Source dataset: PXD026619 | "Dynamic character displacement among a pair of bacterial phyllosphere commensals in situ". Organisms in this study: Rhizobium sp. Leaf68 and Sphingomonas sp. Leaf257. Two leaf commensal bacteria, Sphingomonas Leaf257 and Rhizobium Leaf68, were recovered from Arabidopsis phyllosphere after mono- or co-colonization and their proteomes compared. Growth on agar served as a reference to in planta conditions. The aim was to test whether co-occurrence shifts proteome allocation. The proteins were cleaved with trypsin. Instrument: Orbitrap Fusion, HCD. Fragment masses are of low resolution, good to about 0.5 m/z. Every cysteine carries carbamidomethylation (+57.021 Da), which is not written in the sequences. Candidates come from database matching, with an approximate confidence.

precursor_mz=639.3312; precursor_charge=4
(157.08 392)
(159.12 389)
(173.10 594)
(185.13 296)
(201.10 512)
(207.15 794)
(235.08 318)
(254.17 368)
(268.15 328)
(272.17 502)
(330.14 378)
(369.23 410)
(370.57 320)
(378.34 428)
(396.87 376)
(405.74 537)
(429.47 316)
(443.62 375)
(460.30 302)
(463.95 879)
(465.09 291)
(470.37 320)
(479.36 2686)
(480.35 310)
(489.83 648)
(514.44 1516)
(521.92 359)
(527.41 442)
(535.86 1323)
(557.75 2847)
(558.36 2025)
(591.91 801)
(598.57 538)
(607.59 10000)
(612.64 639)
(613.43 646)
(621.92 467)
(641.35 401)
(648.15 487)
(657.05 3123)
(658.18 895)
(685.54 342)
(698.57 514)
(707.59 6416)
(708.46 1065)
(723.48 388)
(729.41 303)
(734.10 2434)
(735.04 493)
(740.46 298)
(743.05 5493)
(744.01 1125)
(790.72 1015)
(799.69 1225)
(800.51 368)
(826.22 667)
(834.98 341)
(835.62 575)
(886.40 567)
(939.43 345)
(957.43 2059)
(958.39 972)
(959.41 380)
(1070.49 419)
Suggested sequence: EWRGEPMAIATVVSTWGSAPRPR
Certainty: almost certain, 99%
Chemical formula: C113H176N34O32S
Calculated mass: 2553.2911 Da
Share of listed intensity explained: 68%
Precursor neutral mass: 2553.296 Da
Stretches of unproven order: E1-M7, G17-R21, P22-R23
Marked peaks: [(272.17, "y2"), (740.46, "y7"), (463.95, "y8^2"), (514.44, "y9^2"), (557.75, "y10^2"), (607.59, "y11^2"), (657.05, "y12^2"), (707.59, "y13^2"), (743.05, "y14^2"), (799.69, "y15^2"), (834.98, "y16^2"), (886.40, "b7"), (957.43, "b8"), (479.36, "b8^2"), (1070.49, "b9"), (535.86, "b9^2"), (621.92, "b11^2"), (157.08, "y1-H2O"), (734.10, "y14-H2O^2"), (790.72, "y15-H2O^2"), (641.35, "b5-NH3"), (939.43, "b8-H2O"), (159.12, "immonium W"), (958.39, "b8+i")]